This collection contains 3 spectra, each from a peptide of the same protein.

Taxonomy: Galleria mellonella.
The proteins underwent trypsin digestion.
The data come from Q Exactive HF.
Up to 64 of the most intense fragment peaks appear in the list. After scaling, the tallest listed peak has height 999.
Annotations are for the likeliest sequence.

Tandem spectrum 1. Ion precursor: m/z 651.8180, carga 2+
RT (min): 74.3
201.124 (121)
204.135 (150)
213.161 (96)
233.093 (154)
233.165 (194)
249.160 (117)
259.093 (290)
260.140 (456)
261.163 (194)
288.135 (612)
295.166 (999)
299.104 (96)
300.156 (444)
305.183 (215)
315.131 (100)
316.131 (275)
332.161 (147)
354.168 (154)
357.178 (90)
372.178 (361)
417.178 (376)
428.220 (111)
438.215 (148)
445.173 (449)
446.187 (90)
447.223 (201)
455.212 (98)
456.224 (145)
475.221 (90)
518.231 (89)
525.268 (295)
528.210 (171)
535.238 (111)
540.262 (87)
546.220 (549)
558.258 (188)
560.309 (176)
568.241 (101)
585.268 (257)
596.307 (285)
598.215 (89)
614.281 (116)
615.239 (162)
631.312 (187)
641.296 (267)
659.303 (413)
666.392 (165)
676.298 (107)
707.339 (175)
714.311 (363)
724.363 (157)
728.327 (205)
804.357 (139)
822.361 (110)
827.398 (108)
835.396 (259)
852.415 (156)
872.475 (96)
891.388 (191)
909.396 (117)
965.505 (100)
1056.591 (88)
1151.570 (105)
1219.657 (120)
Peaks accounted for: 260.140 = a2, 288.135 = b2, 295.166 = y2, 354.168 = EEL-H2O internal, 372.178 = EEL internal, 417.178 = b3, 445.173 = WEE internal, 528.210 = b4-H2O, 535.238 = EELY internal, 546.220 = b4, 558.258 = WEEL internal, 631.312 = a5, 641.296 = b5-H2O, 659.303 = b5, 804.357 = b6-H2O, 822.361 = b6, 891.388 = b7-H2O, 909.396 = b7
Top hit: TWEELYSVLY
Confidence: confident
Close rivals: nothing close
Looks chimeric with: DALFLIQDAIQQAGYTGK (3+, m/z 651.34): 204.135 = y2, 300.156 = b3, 305.183 = y3, 447.223 = b4, 525.268 = y5, 560.309 = b5, 596.307 = y6, 724.363 = y7, 965.505 = y9, 1151.570 = y11

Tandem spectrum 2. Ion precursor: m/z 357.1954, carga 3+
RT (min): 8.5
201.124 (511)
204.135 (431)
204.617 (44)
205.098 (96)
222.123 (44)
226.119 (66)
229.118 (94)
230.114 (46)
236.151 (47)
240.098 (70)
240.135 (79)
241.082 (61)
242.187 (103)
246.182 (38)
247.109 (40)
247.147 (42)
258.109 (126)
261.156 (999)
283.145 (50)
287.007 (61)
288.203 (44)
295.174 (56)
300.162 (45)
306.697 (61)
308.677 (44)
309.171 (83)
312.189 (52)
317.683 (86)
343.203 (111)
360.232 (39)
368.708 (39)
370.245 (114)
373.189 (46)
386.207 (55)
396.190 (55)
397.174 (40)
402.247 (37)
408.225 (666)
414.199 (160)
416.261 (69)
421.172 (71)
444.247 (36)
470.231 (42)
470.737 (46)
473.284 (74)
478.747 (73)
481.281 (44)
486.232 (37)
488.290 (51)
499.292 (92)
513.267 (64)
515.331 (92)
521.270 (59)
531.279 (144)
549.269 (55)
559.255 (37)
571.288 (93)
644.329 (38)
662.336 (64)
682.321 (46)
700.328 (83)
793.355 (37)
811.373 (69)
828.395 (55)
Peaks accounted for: 204.135 = y2, 204.617 = y4++, 205.098 = FG internal, 230.114 = QE-CO internal, 240.098 = QE-H2O internal, 242.187 = b2, 258.109 = QE internal, 261.156 = y3, 370.245 = b3, 386.207 = KQE internal, 408.225 = y4, 421.172 = QEY internal, 470.231 = y8-NH3++, 470.737 = y8-NH3++ isotope, 478.747 = y8++, 481.281 = b4-H2O, 499.292 = b4, 549.269 = KQEY internal, 571.288 = y5, 682.321 = y6-H2O, 700.328 = y6, 828.395 = y7
Top hit: LKQEYFGGK
Confidence: confident
Close rivals: nothing close

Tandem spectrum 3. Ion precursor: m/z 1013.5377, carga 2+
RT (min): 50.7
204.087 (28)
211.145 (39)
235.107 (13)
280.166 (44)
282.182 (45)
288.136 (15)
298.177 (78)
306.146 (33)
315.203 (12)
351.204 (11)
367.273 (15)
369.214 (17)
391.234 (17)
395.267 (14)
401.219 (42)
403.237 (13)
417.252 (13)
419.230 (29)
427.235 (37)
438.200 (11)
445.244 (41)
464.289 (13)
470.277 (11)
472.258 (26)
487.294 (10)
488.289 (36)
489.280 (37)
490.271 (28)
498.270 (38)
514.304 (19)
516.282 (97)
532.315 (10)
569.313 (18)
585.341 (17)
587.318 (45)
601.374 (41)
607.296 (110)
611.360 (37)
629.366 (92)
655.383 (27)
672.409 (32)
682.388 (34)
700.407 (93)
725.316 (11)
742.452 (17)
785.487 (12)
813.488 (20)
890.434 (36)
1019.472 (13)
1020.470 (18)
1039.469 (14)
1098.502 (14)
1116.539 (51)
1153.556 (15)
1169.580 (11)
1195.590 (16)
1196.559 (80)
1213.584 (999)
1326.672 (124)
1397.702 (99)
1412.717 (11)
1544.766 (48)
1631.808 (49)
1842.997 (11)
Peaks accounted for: 211.145 = PI internal, 235.107 = SF internal, 280.166 = PIS-H2O internal, 282.182 = b3, 288.136 = SFA-H2O internal, 298.177 = PIS internal, 306.146 = SFA internal, 367.273 = a4, 369.214 = APIS internal, 395.267 = b4, 419.230 = ISFA internal, 438.200 = PPEN internal, 445.244 = PISF internal, 464.289 = b5-H2O, 472.258 = y4-NH3, 489.280 = y4, 516.282 = PISFA internal, 601.374 = a6, 607.296 = y11++, 611.360 = b6-H2O, 629.366 = b6, 672.409 = a7, 682.388 = b7-H2O, 700.407 = b7, 813.488 = b8, 890.434 = y8, 1019.472 = y9, 1116.539 = y10, 1196.559 = y11-NH3, 1213.584 = y11, 1326.672 = y12, 1397.702 = y13, 1544.766 = y14, 1631.808 = y15
Top hit: IAPISFALPPENSAETVNR
Confidence: confident
Close rivals: nothing close

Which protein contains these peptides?
Carboxylic ester hydrolase (LOC113509366, A0A6J1W7L5).

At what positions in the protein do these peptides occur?
IAPISFALPPENSAETVNR (398-416), LKQEYFGGK (417-425), TWEELYSVLY (581-590).

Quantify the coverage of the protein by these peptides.
6%, that is 38 of 590 residues.